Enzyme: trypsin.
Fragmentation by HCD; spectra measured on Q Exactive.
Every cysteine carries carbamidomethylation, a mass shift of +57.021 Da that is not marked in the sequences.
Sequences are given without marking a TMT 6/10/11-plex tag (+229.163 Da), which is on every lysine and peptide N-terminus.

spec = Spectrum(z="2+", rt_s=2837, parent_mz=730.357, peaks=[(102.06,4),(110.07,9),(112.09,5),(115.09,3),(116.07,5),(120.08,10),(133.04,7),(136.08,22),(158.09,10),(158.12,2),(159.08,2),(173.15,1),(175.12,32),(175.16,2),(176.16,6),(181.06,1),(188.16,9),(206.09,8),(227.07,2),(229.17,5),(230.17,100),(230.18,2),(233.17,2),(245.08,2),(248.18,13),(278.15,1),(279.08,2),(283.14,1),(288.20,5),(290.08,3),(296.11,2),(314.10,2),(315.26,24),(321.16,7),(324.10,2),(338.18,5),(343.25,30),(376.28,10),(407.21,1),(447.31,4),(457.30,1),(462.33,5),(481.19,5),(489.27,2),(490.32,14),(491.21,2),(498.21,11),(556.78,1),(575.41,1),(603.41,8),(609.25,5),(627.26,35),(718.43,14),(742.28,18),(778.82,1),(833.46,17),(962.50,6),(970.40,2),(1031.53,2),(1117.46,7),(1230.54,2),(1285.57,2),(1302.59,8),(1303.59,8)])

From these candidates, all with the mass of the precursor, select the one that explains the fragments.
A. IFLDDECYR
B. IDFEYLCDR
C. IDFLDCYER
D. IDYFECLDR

A fits best. Ion types: b and y; matched: 13 for A, 3 for B, 7 for C and 3 for D.

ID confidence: confident
Peaks accounted for: 175.12: y1, 338.18: y2, 498.21: y3, 627.26: y4, 742.28: y5, 970.40: y7, 1117.46: y8, 343.25: b1, 490.32: b2, 603.41: b3, 718.43: b4, 833.46: b5, 962.50: b6, 158.09: y1-NH3, 321.16: y2-NH3, 481.19: y3-NH3, 609.25: y4-H2O, 315.26: a1, 462.33: a2, 575.41: a3, 227.07: internal DE-H2O, 245.08: internal DE, 290.08: internal EC, 296.11: internal CY-CO, 324.10: internal CY, 491.21: internal FLDD, 102.06: imm E, 112.09: imm R-NH3, 120.08: imm F, 133.04: imm C(cam), 136.08: imm Y, 230.17: whole tag